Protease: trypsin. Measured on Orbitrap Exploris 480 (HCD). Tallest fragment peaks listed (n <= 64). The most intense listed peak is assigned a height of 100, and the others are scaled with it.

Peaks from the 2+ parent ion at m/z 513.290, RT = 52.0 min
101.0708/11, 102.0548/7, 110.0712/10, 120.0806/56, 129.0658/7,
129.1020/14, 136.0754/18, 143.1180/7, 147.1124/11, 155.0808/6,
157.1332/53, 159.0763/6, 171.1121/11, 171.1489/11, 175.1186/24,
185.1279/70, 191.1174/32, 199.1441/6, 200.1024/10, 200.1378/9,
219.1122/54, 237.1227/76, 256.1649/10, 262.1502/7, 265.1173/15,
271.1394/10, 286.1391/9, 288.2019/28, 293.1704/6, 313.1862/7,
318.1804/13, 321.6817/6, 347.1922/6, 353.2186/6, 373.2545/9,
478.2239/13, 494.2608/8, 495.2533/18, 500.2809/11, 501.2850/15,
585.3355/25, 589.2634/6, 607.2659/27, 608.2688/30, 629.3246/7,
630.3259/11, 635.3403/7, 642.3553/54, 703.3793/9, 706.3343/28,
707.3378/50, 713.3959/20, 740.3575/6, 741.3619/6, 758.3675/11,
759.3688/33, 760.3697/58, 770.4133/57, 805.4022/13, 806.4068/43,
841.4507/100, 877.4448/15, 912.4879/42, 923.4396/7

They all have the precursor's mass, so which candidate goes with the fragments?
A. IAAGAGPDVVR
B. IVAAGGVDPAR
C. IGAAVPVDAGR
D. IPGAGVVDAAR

Final answer: A, IAAGAGPDVVR.

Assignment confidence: secure
Assigned peaks:
- y9+, 841.4507
- b2+, 185.1279
- y8+, 770.4133
- y6+, 642.3553
- a2+, 157.1332
- y10+, 912.4879
- y5+, 585.3355
- y1+, 175.1186
- y7+, 713.3959
- internal AAG, 200.1024
- internal AAGA, 271.1394
- b3+, 256.1649
- y3+, 373.2545
- b4+, 313.1862
- y5++, 293.1704
- y6++, 321.6817
Probably co-isolated: FAVVESESR, 2+, precursor 512.26. Ions: b2+ 219.1122, y2+ 262.1502, b3+ 318.1804, y4+ 478.2239, y5+ 607.2659, y6+ 706.3343, y7+ 805.4022